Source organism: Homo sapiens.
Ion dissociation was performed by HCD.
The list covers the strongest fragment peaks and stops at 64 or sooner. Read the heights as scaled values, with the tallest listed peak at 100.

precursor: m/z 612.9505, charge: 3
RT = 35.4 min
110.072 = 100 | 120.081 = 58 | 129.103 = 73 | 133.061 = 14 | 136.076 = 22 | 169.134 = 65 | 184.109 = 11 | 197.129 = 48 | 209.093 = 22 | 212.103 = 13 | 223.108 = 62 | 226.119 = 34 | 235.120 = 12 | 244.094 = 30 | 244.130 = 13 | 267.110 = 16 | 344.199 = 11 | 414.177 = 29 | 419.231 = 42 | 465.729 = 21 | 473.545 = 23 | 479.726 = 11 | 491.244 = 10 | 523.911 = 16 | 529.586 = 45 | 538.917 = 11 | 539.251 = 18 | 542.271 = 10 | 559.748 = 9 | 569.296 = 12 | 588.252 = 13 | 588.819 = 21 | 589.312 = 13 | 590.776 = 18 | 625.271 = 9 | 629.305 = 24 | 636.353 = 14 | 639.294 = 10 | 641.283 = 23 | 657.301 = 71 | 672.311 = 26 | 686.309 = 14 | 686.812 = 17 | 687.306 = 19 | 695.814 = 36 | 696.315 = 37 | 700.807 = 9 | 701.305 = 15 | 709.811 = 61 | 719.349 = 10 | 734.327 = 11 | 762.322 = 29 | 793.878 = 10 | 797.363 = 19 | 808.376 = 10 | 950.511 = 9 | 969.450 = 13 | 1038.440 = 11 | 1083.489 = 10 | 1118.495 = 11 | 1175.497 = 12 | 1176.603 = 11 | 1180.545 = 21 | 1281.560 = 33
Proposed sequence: DKFEHPNSYYHPVFG
Probability correct: 0.99
Modified residues: none
Chemical formula: C87H113N21O24
Bonds covered: 8 of 14
Measured neutral mass: 1835.830 Da
Stretches of unproven order: D1-K2, F3-H5, S8-Y9, P12-V13, F14-G15
Peak annotations: 110.072 = immonium H, 120.081 = immonium F, 136.076 = immonium Y, 169.134 = internal PV-CO, 184.109 = internal PN-CO, 197.129 = internal PV, 212.103 = internal PN, 223.108 = y2+, 226.119 = b2-H2O+, 235.120 = internal HP, 244.130 = b2+, 267.110 = internal EH, 344.199 = internal PVF, 414.177 = internal FEH, 419.231 = y4+, 542.271 = internal KFEH, 559.748 = b9++, 590.776 = y10++, 629.305 = a5+, 639.294 = b5-H2O+, 641.283 = b10++, 657.301 = b5+, 700.807 = b11-H2O++, 701.305 = b11-NH3++, 709.811 = b11++, 719.349 = y6+, 762.322 = internal PNSYYH, 797.363 = y13++, 969.450 = y8+, 1083.489 = y9+, 1118.495 = b9+, 1180.545 = y10+, 1281.560 = b10+